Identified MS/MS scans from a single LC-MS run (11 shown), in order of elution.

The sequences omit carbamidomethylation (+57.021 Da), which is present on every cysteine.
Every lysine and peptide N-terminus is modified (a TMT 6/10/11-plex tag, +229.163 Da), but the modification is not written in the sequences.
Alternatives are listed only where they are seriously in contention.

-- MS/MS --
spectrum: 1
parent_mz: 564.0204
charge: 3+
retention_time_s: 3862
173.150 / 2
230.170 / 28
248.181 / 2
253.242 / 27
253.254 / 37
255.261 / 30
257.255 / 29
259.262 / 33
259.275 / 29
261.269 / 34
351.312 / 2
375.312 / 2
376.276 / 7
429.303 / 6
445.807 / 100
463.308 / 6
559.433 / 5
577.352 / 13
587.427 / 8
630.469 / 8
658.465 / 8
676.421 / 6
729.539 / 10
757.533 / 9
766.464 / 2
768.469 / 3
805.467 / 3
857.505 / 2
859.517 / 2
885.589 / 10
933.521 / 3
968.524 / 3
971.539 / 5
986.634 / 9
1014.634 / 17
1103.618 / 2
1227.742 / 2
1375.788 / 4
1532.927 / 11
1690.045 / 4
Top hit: KAVQEVNSK [99%]
Precursor mass error: +0.0 ppm | Matched intensity: 30% | Protein: Laminin, gamma 1 (MGAL_10B079776, A0A8B6GPC6) | Position in protein: 1129-1137 | Protein's organism: Mytilus galloprovincialis | Order not fixed by the main ion series: none
Fragment ions: 376.276 y1 +K; 463.308 y2 +S; 577.352 y3 +N; 676.421 y4 +V; 805.467 y5 +E; 933.521 y6 +Q; 1103.618 y8 +AV; 587.427 b1 +K; 658.465 b2 +A; 757.533 b3 +V; 885.589 b4 +Q; 1014.634 b5 +E; 1227.742 b7 +VN; 559.433 a1; 630.469 a2; 729.539 a3; 986.634 a5; 1690.045 prec; 230.170 cleaved tag

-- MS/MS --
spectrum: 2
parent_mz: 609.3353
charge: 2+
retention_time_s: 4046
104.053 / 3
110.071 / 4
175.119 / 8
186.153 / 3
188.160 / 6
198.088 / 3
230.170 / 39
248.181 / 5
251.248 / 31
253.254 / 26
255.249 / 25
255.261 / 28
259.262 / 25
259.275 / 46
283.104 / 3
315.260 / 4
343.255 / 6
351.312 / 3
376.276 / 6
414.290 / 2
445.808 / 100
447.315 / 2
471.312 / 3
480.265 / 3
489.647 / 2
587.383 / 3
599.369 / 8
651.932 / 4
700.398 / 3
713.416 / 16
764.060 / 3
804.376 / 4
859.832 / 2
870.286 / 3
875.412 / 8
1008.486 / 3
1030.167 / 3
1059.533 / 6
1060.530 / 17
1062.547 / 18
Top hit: LAGQNMAGAR [90%]
Precursor mass error: +0.9 ppm | Matched intensity: 21% | Protein: Programmed cell death 8 (Apoptosis-inducing factor) (MGAL_10B067766, A0A8B6CT11) | Position in protein: 153-162 | Protein's organism: Mytilus galloprovincialis | Order not fixed by the main ion series: M6-A9
Fragment ions: 175.119 y1 +R; 804.376 y8; 875.412 y9 +A; 343.255 b1 +L; 414.290 b2 +A; 471.312 b3 +G; 599.369 b4 +Q; 713.416 b5 +N; 315.260 a1; 104.053 M immonium; 230.170 cleaved tag

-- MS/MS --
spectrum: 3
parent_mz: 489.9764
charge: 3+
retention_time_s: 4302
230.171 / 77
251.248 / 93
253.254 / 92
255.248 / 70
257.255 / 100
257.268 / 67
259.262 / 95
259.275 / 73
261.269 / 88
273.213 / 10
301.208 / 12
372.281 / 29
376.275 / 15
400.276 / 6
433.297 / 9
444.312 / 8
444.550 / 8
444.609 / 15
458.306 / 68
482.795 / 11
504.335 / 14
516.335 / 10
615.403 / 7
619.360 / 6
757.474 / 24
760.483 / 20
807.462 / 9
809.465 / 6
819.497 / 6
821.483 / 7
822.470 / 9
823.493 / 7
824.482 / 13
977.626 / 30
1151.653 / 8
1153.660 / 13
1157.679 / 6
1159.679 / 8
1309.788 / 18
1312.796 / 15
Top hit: YKVDAGK [90%]
Precursor mass error: +0.6 ppm | Matched intensity: 11% | Order not fixed by the main ion series: Y1-V3
Fragment ions: 376.275 y1 +K; 433.297 y2 +G; 504.335 y3 +A; 619.360 y4 +D; 482.795 b4^2; 230.171 cleaved tag

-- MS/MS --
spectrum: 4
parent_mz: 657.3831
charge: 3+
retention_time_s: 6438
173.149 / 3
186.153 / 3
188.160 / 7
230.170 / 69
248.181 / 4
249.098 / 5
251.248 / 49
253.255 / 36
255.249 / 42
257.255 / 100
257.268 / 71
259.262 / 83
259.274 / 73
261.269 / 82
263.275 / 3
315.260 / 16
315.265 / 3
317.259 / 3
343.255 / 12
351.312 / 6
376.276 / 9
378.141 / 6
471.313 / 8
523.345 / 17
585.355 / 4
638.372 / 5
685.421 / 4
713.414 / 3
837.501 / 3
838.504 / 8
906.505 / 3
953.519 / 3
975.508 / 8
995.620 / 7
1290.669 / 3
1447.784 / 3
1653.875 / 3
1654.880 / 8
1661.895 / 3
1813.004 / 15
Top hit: IQNQFDKDFK [90%]
Precursor mass error: +1.7 ppm | Matched intensity: 21% | Protein: VWFD domain-containing protein (MGAL_10B075027, A0A8B6DL53) | Position in protein: 1598-1607 | Protein's organism: Mytilus galloprovincialis | Order not fixed by the main ion series: F5-D6
Fragment ions: 376.276 y1 +K; 523.345 y2 +F; 638.372 y3 +D; 995.620 y4 +K; 343.255 b1 +I; 471.313 b2 +Q; 585.355 b3 +N; 713.414 b4 +Q; 975.508 b6 +FD; 1447.784 b8 +KD; 315.260 a1; 685.421 a4; 230.170 cleaved tag

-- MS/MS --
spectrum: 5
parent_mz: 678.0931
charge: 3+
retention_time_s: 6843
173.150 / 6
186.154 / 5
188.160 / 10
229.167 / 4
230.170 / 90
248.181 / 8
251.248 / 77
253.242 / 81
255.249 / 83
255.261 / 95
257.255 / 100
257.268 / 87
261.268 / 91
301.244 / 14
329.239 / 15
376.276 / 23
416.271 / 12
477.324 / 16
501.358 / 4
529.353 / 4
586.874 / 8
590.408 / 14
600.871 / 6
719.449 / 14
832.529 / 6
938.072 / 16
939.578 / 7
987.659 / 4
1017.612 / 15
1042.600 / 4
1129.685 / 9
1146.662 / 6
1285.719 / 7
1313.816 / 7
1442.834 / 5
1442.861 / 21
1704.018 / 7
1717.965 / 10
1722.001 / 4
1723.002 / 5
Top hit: VSIKEGGALELTK [99%]
Precursor mass error: +1.3 ppm | Matched intensity: 28% | Protein: Solute carrier family 25 (Mitochondrial phosphate transporter), member 3 (MGAL_10B006256, A0A8B6FIW7) | Position in protein: 135-147 | Protein's organism: Mytilus galloprovincialis | Order not fixed by the main ion series: none
Fragment ions: 376.276 y1 +K; 477.324 y2 +T; 590.408 y3 +L; 719.449 y4 +E; 832.529 y5 +L; 1017.612 y8 +GGA; 1146.662 y9 +E; 1704.018 y12 +SIK; 329.239 b1 +V; 416.271 b2 +S; 529.353 b3 +I; 1129.685 b7; 600.871 b8^2 +A; 1313.816 b9 +L; 1442.861 b10 +E; 301.244 a1; 501.358 a3; 230.170 cleaved tag

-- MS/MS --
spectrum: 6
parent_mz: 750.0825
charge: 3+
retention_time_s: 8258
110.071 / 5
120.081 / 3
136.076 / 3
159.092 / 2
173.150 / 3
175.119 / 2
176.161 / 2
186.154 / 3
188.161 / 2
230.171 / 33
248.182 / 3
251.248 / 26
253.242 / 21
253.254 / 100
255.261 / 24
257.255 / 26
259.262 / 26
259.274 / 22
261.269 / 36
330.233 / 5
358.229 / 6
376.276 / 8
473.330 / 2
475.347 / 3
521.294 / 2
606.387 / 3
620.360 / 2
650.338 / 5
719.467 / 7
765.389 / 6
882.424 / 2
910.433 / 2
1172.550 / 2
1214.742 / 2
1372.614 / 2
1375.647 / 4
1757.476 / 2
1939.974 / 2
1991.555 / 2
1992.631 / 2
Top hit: QYEMEKFDLMVK [90%]
Precursor mass error: +0.2 ppm | Matched intensity: 21% | Protein: T-complex protein 1 subunit epsilon (MGAL_10B076912, A0A8B6BGH3) | Position in protein: 279-290 | Protein's organism: Mytilus galloprovincialis | Order not fixed by the main ion series: M4-E5, K6-D8
Fragment ions: 376.276 y1 +K; 475.347 y2 +V; 606.387 y3 +M; 719.467 y4 +L; 358.229 b1 +Q; 521.294 b2 +Y; 650.338 b3 +E; 910.433 b5 +ME; 765.389 b8^2 +KFD; 330.233 a1; 882.424 a5; 120.081 F immonium; 136.076 Y immonium; 230.171 cleaved tag

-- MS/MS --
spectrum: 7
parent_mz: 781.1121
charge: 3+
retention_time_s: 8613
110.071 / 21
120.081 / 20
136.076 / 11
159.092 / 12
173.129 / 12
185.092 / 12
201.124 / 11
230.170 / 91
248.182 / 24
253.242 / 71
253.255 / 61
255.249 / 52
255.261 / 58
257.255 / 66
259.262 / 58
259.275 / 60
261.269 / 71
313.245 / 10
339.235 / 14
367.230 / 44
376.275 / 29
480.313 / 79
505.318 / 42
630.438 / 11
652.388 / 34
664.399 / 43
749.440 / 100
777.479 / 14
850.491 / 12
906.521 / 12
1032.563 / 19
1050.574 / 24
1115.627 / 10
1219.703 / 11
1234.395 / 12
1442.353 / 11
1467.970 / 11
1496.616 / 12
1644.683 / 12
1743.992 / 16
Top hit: HLPSIEGSLSLQTPFEK [99%]
Precursor mass error: +2.1 ppm | Matched intensity: 46% | Order not fixed by the main ion series: P3-S4, G7-S8, L9-Q12
Fragment ions: 376.275 y1 +K; 505.318 y2 +E; 652.388 y3 +F; 749.440 y4 +P; 850.491 y5 +T; 367.230 b1 +H; 480.313 b2 +L; 664.399 b4 +PS; 777.479 b5 +I; 906.521 b6 +E; 1050.574 b8 +GS; 1032.563 b8-H2O; 339.235 a1; 110.071 H immonium; 120.081 F immonium; 230.170 cleaved tag

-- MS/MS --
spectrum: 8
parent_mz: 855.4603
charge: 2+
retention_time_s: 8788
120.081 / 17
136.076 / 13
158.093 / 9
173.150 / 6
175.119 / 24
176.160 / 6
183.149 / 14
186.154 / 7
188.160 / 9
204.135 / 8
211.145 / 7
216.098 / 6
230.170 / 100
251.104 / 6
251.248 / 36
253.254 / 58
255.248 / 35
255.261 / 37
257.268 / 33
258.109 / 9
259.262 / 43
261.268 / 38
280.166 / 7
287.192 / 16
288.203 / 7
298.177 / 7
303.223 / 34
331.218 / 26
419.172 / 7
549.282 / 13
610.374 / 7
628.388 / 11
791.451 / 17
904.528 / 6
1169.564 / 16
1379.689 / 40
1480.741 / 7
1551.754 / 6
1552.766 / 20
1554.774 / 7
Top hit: TPISYLQELCTR [99%]
Precursor mass error: +2.3 ppm | Matched intensity: 43% | Protein: MG_TARBP2 (A0A140H124) | Position in protein: 8-19 | Protein's organism: Mytilus galloprovincialis | Order not fixed by the main ion series: P2-I3, Q7-E8, L9-T11
Fragment ions: 175.119 y1 +R; 549.282 y4 +LCT; 1169.564 y9; 1379.689 y11 +PI; 331.218 b1 +T; 628.388 b4 +PIS; 791.451 b5 +Y; 904.528 b6 +L; 158.093 y1-NH3; 419.172 y3-NH3; 610.374 b4-H2O; 303.223 a1; 280.166 internal PIS-H2O; 298.177 internal PIS; 136.076 Y immonium; 230.170 cleaved tag

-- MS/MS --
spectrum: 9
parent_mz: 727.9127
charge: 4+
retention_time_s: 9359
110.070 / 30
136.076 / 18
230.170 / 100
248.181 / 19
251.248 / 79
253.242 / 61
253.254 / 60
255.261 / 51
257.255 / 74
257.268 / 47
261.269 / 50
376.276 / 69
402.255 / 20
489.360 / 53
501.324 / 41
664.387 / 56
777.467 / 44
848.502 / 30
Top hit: TAVYLACEEDKPEALSALLK [90%]
Precursor mass error: -0.6 ppm | Matched intensity: 48% | Protein: Ion transport domain-containing protein (MGAL_10B009015, A0A8B6GIP7) | Position in protein: 517-536 | Protein's organism: Mytilus galloprovincialis | Order not fixed by the main ion series: T1-A2, C7-L18
Fragment ions: 376.276 y1 +K; 489.360 y2 +L; 402.255 b2 +TA; 501.324 b3 +V; 664.387 b4 +Y; 777.467 b5 +L; 848.502 b6 +A; 136.076 Y immonium; 230.170 cleaved tag

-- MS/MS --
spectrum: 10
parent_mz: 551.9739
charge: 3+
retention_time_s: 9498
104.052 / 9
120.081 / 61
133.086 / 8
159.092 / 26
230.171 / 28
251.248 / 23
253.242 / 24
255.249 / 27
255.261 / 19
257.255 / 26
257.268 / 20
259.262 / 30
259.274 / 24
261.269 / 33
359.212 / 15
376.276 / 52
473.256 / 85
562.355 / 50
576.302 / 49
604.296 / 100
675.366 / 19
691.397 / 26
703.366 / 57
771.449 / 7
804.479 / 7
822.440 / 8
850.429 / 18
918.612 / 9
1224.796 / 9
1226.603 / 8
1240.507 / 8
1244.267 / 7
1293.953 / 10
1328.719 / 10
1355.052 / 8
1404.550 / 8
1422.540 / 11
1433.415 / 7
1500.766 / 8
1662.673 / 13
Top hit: ENMVFLEWK [99%]
Precursor mass error: -0.2 ppm | Matched intensity: 63% | Protein: V-type H+-transporting ATPase S1 subunit (MGAL_10B088486, A0A8B6CFM7) | Position in protein: 207-215 | Protein's organism: Mytilus galloprovincialis | Order not fixed by the main ion series: none
Fragment ions: 376.276 y1 +K; 562.355 y2 +W; 691.397 y3 +E; 804.479 y4 +L; 359.212 b1 +E; 473.256 b2 +N; 604.296 b3 +M; 703.366 b4 +V; 850.429 b5 +F; 576.302 a3; 675.366 a4; 822.440 a5; 104.052 M immonium; 120.081 F immonium; 159.092 W immonium; 230.171 cleaved tag

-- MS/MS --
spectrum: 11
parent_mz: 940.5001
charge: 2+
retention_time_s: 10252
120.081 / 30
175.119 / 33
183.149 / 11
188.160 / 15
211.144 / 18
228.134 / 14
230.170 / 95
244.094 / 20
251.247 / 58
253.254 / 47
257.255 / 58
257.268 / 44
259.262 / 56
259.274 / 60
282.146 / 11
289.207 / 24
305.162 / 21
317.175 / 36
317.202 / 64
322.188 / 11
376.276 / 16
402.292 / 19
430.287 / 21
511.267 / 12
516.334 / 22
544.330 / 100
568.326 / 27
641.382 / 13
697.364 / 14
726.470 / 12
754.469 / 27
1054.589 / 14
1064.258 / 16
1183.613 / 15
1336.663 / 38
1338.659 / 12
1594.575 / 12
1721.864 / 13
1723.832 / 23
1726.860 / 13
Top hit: SLNPLWNEEFVFR [99%]
Precursor mass error: +1.3 ppm | Matched intensity: 57% | Protein: E3 ubiquitin-protein ligase (MGAL_10B043255, A0A8B6CWC4) | Position in protein: 48-60 | Protein's organism: Mytilus galloprovincialis | Order not fixed by the main ion series: W6-N7, F10-V11
Fragment ions: 175.119 y1 +R; 322.188 y2 +F; 568.326 y4 +FV; 697.364 y5 +E; 1336.663 y10; 317.202 b1 +S; 430.287 b2 +L; 544.330 b3 +N; 641.382 b4 +P; 754.469 b5 +L; 1054.589 b7 +WN; 305.162 y2-NH3; 289.207 a1; 402.292 a2; 516.334 a3; 726.470 a5; 183.149 internal PL-CO; 211.144 internal PL; 228.134 internal LN; 244.094 internal NE; 511.267 internal NPLW; 120.081 F immonium; 230.170 cleaved tag

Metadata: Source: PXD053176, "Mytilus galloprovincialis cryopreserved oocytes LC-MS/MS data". Sample: Mytilus galloprovincialis. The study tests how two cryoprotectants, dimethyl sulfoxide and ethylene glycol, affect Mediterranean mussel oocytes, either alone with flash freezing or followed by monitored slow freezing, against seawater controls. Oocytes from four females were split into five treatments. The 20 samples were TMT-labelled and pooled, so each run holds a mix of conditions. The sample: material: oocytes; multiplexed conditions: seawater control, DMSO 1.5 M, ethylene glycol 1.5 M, each cryoprotectant with flash freezing or monitored slow freezing; fraction: 6. Cleavage enzyme: trypsin. Data acquired on LTQ Orbitrap Elite.